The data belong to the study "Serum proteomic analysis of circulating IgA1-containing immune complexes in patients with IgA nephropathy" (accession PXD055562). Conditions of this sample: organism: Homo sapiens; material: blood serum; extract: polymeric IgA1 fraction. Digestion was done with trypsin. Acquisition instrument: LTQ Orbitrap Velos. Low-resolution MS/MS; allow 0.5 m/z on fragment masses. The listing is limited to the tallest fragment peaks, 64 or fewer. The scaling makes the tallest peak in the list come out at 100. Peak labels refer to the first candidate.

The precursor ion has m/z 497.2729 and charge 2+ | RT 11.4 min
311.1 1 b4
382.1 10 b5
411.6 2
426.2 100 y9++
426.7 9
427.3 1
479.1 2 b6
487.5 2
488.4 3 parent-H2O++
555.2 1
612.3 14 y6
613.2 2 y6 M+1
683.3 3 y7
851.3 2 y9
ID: AAPAAPAEPAK, high
PTMs: none | Calculated monoisotopic mass: 992.5291 Da | Mass error: +2.2 ppm | Explained intensity: 90% | Order not shown by the fragments: P3-A4, A7-K11